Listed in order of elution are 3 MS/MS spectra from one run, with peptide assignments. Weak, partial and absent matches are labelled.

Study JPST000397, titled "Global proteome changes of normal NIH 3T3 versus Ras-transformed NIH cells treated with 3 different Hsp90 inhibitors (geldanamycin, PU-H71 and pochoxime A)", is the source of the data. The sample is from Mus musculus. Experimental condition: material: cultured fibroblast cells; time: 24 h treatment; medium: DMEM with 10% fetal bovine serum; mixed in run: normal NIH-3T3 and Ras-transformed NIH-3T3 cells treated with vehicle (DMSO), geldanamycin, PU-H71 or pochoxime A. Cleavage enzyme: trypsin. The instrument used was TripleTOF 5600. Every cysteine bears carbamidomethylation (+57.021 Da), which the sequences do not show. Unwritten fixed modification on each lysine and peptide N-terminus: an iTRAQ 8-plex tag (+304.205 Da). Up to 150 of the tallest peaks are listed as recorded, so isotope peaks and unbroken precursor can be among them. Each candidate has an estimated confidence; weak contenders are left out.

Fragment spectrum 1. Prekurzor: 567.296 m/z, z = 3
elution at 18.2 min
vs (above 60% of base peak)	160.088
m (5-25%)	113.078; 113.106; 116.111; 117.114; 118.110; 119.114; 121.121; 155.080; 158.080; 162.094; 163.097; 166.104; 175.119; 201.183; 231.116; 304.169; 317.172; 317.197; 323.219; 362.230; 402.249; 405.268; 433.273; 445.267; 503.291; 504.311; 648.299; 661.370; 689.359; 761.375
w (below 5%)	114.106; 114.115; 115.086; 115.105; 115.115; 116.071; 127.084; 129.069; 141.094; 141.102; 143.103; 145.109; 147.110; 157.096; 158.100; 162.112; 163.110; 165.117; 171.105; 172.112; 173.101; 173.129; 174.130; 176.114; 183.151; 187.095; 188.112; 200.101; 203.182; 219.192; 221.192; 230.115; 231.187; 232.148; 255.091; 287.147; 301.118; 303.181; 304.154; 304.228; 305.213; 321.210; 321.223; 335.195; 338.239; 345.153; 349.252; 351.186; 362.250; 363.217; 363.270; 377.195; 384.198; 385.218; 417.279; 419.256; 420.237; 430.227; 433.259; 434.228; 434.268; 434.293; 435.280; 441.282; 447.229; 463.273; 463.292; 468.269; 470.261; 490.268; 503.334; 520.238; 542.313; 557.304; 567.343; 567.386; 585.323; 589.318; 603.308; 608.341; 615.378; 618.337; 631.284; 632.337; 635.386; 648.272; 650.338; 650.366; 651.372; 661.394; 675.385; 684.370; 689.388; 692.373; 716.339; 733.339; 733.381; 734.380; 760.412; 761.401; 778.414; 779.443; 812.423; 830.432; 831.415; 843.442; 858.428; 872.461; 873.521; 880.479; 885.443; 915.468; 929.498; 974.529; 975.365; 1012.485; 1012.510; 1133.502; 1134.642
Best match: no peptide assigned
Part of the spectrum fits: GTPEPGPLGATDER, 3+, precursor 567.63. Ions: y1 175.119, y4 520.238, y6 648.299, y7 761.375, y8 858.428, y10 1012.510

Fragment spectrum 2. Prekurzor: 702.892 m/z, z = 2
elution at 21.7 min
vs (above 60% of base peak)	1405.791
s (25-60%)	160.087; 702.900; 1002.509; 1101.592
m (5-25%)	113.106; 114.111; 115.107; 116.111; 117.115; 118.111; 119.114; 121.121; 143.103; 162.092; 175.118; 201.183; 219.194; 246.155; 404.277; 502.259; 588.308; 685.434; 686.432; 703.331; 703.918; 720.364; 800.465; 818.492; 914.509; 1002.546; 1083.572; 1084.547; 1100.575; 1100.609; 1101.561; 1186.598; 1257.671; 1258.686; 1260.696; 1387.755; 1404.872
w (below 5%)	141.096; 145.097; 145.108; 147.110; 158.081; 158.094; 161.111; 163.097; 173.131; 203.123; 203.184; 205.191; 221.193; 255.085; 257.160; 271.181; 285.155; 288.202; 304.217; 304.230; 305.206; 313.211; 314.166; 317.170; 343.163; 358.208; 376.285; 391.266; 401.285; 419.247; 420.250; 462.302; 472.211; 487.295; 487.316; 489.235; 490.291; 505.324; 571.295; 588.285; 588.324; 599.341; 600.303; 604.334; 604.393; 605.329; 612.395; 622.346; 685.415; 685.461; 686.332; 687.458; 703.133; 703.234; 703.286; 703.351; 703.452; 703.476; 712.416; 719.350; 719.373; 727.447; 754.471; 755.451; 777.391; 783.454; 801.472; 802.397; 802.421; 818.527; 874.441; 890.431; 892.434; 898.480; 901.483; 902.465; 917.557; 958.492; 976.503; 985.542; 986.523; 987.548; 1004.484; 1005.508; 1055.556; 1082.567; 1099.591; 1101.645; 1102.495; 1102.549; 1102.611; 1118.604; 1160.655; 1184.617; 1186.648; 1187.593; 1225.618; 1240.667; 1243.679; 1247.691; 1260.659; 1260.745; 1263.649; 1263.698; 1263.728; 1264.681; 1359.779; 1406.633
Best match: none found

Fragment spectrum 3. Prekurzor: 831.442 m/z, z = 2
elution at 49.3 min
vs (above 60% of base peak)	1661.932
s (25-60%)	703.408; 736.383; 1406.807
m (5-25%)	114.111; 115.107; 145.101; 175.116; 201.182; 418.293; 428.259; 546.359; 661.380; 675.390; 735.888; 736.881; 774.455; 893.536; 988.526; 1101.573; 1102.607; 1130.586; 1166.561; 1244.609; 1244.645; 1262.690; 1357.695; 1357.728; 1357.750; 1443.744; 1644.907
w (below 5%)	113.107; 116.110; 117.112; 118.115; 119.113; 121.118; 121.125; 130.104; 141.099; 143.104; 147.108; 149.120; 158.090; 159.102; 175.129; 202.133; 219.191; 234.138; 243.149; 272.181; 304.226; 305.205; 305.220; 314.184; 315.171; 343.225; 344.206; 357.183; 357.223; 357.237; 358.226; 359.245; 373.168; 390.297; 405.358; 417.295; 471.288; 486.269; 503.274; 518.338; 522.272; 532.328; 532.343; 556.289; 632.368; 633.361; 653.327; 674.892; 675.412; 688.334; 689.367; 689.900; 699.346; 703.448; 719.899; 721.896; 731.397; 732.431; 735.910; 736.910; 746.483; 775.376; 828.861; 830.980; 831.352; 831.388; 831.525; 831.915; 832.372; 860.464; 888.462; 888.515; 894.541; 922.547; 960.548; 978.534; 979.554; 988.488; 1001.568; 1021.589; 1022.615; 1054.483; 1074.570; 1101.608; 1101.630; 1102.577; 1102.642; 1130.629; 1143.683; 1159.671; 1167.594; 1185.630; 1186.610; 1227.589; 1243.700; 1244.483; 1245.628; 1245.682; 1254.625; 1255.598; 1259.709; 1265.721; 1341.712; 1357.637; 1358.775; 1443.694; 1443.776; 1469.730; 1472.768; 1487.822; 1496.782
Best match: not identified